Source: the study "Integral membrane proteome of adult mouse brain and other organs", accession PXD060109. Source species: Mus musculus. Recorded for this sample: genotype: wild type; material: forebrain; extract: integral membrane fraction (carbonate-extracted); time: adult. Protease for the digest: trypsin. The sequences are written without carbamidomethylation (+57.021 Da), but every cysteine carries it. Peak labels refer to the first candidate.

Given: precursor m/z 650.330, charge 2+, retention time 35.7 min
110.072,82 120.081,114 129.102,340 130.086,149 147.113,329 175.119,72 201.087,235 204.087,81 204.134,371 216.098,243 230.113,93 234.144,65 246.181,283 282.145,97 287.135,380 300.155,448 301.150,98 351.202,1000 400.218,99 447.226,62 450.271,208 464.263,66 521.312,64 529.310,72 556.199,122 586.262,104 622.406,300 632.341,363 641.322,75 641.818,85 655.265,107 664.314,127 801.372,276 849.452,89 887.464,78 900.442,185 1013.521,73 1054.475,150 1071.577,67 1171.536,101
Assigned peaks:
* 110.07 = H immonium
* 129.10 = y1-H2O
* 130.09 = y1-NH3
* 147.11 = y1
* 216.10 = b2
* 246.18 = y2
* 287.14 = b3
* 400.22 = b4
* 641.32 = prec-H2O^2
* 641.82 = prec-NH3^2
* 664.31 = y6
* 801.37 = y7
* 900.44 = y8
* 1013.52 = y9
* 1054.48 = b10
Top hit: TNALVHSESDVK (0.99)
Monoisotopic mass: 1298.6466 Da
Intensity explained: 39%
Bonds covered: 7 of 11
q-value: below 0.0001
Organism: Mus musculus
Precursor neutral mass: 1298.645 Da